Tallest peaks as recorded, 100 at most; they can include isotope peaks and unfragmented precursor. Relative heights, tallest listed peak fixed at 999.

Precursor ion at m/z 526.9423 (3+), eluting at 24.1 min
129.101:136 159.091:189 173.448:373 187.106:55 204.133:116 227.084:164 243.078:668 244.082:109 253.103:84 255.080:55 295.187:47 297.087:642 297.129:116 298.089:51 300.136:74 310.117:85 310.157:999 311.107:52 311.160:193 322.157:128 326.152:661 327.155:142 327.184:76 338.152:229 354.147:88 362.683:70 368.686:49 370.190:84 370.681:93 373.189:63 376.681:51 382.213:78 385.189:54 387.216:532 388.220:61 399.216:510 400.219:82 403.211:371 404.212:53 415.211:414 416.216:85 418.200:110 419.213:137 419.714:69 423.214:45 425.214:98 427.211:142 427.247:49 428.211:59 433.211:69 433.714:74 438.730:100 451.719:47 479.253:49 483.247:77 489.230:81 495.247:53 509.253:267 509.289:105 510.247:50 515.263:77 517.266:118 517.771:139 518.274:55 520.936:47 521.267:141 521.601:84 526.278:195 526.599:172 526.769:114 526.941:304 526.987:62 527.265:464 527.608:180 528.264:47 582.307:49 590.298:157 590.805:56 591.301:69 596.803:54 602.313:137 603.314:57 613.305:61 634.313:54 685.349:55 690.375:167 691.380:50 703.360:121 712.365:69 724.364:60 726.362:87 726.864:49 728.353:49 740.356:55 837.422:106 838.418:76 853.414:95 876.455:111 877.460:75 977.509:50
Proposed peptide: unknown
Precursor neutral mass: 1577.805 Da

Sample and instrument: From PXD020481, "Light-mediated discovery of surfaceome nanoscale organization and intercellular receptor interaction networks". Conditions of this sample: organism: Homo sapiens; material: purified holo-transferrin coupled to thiorhodamine singlet oxygen generator; biocytin-hydrazide: 5 mM; method: nanoLC reversed phase C18, Orbitrap Fusion Lumos, data-dependent acquisition. For digestion, trypsin was used. The experiment used HCD for fragmentation.